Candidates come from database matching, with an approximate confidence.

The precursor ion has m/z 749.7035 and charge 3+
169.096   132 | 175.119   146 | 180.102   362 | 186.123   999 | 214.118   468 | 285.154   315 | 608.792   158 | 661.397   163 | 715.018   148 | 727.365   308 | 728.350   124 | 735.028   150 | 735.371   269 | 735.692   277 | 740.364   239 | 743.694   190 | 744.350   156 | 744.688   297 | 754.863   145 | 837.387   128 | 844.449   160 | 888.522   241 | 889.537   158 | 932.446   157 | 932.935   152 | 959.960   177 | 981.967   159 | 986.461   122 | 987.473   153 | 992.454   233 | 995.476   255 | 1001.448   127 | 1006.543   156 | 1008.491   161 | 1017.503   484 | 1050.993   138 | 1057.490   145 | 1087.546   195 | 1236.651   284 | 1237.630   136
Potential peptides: {"NVAVTSTMGPGIKVDASTFSVK and a calcium ion in place of two protons (+37.947 Da), position not fixed by the fragments": 0.40}
Measured neutral mass: 2246.089 Da
Interpreted peaks:
* 186.123 = a_2
* 1017.503 = y_20^2+
* 214.118 = b_2
* 285.154 = b_3
* 992.454 = b_20-18^2+
* 743.694 = parent-18^3+
* 1008.491 = y_20-18^2+
* 981.967 = y_19^2+
* 932.446 = y_18^2+
* 754.863 = b_15^2+
* 1050.993 = b_21^2+
* 1001.448 = b_20^2+

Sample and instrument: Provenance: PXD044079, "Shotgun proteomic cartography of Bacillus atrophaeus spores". The biological source of the sample is Bacillus atrophaeus ATCC 9372. The peptides come from proteins digested with trypsin. Acquisition was done on Q Exactive HF.